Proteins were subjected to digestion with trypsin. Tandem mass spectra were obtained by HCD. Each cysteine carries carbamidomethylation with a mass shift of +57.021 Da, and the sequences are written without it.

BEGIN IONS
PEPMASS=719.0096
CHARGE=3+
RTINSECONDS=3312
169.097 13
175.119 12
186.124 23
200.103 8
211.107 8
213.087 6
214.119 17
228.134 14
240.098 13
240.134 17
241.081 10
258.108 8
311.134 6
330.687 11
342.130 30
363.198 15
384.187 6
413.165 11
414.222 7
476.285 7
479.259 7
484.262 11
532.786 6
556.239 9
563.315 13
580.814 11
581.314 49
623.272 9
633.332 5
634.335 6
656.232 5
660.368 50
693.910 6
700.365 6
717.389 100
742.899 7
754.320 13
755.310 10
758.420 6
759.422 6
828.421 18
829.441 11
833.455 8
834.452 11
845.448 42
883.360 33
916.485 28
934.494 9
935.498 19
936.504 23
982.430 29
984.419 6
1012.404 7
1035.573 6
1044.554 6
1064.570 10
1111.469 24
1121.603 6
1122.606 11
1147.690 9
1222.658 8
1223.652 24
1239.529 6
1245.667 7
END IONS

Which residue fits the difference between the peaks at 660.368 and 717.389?
The residue matching the gap of 57.021 is glycine (G), residue mass 57.021.

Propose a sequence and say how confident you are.
VQEEHMEVEQAQGPSLTSR
Confidence in the match: 99%
Not ruled out: n/a

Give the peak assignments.
y1+: 175.119
QA internal: 200.103
b2-NH3+: 211.107
b2+: 228.134
QE-H2O internal: 240.098
QE internal: 258.108
y6++: 330.687
y3+: 363.198
y8-H2O++: 414.222
y4+: 476.285
b9++: 556.239
y5+: 563.315
b5+: 623.272
y6+: 660.368
y7-NH3+: 700.365
y7+: 717.389
b6+: 754.320
y8-NH3+: 828.421
y8+: 845.448
b7+: 883.360
y9+: 916.485
b8+: 982.430
b9+: 1111.469
b10+: 1239.529

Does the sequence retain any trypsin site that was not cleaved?
No.

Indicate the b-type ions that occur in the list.
b2, b5, b6, b7, b8, b9 and b10.

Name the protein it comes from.
HSPB1-associated protein 1 (Hspbap1, Q8BK58), residues 356 to 374.

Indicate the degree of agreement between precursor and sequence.
Theory gives m/z 719.0077; the error is then +2.7 ppm.